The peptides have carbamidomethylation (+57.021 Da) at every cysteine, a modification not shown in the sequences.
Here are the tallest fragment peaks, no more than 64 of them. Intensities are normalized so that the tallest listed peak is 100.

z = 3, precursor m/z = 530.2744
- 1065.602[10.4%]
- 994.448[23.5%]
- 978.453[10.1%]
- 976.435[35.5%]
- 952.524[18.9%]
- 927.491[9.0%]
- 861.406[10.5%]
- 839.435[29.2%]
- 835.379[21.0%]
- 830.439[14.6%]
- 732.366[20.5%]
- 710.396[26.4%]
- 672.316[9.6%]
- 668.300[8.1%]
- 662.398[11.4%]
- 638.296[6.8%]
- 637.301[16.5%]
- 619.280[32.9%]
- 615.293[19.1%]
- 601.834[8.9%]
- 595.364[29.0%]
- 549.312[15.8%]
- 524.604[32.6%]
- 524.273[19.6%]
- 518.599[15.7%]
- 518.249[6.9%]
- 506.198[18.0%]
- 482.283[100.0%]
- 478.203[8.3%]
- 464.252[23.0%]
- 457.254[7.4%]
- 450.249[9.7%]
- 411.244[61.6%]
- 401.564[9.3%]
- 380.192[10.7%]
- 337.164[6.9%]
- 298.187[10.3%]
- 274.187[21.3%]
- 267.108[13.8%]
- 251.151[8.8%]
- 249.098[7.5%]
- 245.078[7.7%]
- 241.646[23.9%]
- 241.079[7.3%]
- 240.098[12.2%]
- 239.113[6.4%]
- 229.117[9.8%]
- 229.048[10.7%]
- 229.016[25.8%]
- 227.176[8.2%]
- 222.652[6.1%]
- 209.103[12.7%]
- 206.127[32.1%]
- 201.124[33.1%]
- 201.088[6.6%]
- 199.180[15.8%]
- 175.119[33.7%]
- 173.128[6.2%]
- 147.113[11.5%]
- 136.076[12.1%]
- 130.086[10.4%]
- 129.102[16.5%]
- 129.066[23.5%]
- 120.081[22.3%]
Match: EQEHLLEDIAHVR
Certainty: 0.99
Modified residues: none
Monoisotopic mass: 1587.8005 Da
Error: +0.5 ppm
Matched intensity: 68%
Protein's organism: Homo sapiens
Precursor neutral mass: 1587.801 Da
Termini: one end was not made by the enzyme
Stretches of unproven order: E1-E3
Fragment annotation: 175.119 y1, 199.180 internal-LL-CO, 201.124 internal-DI-CO, 206.127 y3(2+), 209.103 internal-AH, 227.176 internal-LL, 229.117 internal-DI, 239.113 internal-EH-CO, 240.098 b2-H2O, 241.079 b2-NH3, 241.646 y4(2+), 245.078 internal-ED, 249.098 internal-EH-H2O, 251.151 internal-HL, 267.108 internal-EH, 274.187 y2, 298.187 y5(2+), 380.192 internal-EHL, 411.244 y3, 482.283 y4, 506.198 b4-H2O, 524.273 prec-H2O(3+), 524.604 prec-NH3(3+), 595.364 y5, 601.834 y10(2+), 619.280 b5-H2O, 637.301 b5, 710.396 y6, 732.366 b6-H2O, 839.435 y7, 861.406 b7-H2O, 952.524 y8, 976.435 b8-H2O, 994.448 b8, 1065.602 y9

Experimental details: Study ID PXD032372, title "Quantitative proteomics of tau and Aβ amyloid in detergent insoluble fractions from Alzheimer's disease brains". The sample material stems from Homo sapiens. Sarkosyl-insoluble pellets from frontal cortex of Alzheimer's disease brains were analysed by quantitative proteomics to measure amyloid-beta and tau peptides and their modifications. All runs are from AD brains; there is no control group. Experimental condition: material: frontal cortex; clinical group: Alzheimer's disease. Protease used: trypsin. Spectra were recorded on Orbitrap Eclipse using HCD fragmentation.